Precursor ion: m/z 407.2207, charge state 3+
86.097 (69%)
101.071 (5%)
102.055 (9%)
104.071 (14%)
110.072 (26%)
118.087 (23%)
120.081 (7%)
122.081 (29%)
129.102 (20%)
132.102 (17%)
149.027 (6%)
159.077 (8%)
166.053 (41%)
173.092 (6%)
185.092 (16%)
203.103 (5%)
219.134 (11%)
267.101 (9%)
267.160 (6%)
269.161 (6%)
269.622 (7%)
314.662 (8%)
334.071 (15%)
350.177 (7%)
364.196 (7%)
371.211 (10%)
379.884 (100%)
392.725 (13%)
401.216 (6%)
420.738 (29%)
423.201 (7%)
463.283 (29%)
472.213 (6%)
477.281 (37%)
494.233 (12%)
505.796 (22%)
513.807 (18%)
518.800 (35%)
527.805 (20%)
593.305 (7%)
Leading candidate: READRVILTM(ox)
P(correct): 99%
Could also be: none close
Modified residues: oxidation on M10
Mass error: +1.0 ppm
Cleavages seen: 6 of 9
Protein's organism: Homo sapiens
Order taken from the database: R1-D4
Matched peaks: 86.097 is immonium L/I, 102.055 is immonium E, 166.053 is y1, 203.103 is y2-64, 267.101 is y2, 314.662 is b5^2, 364.196 is b6^2, 401.216 is precursor-18^3, 420.738 is b7^2, 472.213 is b4, 477.281 is b8^2, 518.800 is b9-18^2, 527.805 is b9^2

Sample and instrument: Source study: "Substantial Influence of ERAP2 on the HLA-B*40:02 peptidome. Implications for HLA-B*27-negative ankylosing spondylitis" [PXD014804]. In terms of species, the sample is from Homo sapiens. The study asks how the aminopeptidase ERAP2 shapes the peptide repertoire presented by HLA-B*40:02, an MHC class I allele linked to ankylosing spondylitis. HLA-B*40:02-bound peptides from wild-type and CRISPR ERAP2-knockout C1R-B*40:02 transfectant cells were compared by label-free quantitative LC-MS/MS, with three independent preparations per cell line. Recorded for this sample: strain: HMy2.C1R transfected with HLA-B*40:02; material: B lymphoblastoid cells; extract: HLA class I-bound peptides (W6/32 immunoaffinity, acid elution). A protease was not used on the sample before the peptides were measured. Instrument: Q Exactive, HCD.